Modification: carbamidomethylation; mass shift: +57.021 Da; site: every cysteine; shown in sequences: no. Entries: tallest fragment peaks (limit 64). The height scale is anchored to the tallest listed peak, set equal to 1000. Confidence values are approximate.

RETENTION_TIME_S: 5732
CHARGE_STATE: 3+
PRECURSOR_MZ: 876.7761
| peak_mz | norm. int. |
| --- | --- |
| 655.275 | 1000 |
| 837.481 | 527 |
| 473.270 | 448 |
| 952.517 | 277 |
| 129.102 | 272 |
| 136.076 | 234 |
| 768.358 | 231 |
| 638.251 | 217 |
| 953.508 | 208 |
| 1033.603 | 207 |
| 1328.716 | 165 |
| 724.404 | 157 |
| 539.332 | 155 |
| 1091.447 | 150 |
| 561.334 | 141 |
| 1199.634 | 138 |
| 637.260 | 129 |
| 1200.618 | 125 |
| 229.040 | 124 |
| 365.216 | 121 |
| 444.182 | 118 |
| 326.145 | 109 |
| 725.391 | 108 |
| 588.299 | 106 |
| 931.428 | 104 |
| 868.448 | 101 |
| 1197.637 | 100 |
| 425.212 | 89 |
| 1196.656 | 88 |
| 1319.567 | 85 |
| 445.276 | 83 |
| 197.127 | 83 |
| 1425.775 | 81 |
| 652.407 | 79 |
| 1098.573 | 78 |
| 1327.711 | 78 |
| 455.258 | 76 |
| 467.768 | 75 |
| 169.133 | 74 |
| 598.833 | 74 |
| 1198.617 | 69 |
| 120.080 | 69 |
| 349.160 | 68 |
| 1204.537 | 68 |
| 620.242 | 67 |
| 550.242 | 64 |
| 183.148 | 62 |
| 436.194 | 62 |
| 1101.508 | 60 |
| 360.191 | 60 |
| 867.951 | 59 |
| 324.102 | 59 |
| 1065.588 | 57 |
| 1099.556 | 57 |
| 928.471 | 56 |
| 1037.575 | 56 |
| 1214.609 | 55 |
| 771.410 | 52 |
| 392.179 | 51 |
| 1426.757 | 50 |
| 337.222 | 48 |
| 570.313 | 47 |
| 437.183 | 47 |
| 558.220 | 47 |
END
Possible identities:
#1 KSSAVPPGLPVYLDLCYIPNHSNS (99%)
Molecular formula: C118H182N30O36S; Calculated monoisotopic mass: 2627.3054 Da; Error: +0.4 ppm; Cleavages seen: 15 of 23; Protein: Microtubule-associated protein 1B (MAP1B, P46821); Protein positions: 2346-2369; Taxon: Homo sapiens; Measured neutral mass: 2627.306 Da; Stretches of unproven order: K1-V5, P7-G8, H21-S24
Fragment annotation:
immonium Y	136.076
int VP-CO	169.133
int VP	197.127
int CY	324.102
int PNH	349.160
int PVY	360.191
int AVPP	365.216
int YLD	392.179
int PNHS	436.194
int LCY	437.183
y4	444.182
a5	445.276
b5-H2O	455.258
b10^2	467.768
b5	473.270
y5	558.220
int PPGLPV	561.334
b6	570.313
int PVYLD	588.299
b12^2	598.833
y6-H2O	637.260
y6-NH3	638.251
y6	655.275
b8	724.404
y7	768.358
b9	837.481
y8	931.428
b11	1033.603
y9	1091.447
b12	1196.656
y10	1204.537
y11	1319.567

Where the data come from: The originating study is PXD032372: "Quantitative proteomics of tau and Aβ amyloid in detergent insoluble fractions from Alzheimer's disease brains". The sample was sourced from Homo sapiens. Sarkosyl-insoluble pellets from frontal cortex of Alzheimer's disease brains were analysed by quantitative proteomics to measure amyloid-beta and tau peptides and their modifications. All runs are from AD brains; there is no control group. Experimental condition: material: frontal cortex; clinical group: Alzheimer's disease. Proteins were subjected to digestion with Lys-N. Which instrument and fragmentation? Orbitrap Eclipse and HCD.